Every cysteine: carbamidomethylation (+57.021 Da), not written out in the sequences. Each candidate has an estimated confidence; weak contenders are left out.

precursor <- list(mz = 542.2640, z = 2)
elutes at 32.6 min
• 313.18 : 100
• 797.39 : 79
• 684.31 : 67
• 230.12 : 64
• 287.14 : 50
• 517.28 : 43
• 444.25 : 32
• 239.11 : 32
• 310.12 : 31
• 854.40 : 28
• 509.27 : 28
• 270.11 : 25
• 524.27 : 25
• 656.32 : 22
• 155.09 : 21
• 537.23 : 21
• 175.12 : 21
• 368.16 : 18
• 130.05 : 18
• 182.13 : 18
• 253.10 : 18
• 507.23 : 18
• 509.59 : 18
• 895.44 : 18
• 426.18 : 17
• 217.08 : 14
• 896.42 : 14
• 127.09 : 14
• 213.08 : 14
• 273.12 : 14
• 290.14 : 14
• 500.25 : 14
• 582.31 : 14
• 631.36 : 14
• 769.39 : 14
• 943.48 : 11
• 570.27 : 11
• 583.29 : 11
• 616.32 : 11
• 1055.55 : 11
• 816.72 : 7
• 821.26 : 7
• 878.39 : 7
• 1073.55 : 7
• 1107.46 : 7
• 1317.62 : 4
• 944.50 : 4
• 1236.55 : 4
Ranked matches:
#1 DHGLNFIGPN	toss-up
#2 DHGINFIGPN	toss-up
Mass alone cannot separate the I and L versions.
Identified fragments (first sequence): 230.12 (y_2); 253.10 (b_2); 270.11 (y_3-NH3); 287.14 (y_3); 310.12 (b_3); 656.32 (a_6); 684.31 (b_6); 797.39 (b_7); 854.40 (b_8)

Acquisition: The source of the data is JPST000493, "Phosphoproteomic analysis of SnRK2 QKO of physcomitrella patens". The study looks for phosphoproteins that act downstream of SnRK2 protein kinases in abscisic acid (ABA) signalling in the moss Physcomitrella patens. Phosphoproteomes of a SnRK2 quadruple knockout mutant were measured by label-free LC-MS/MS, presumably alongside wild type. The sample: organism: Physcomitrella patens. Protease for the digest: trypsin. Measurements were performed with TripleTOF 5600 as the instrument.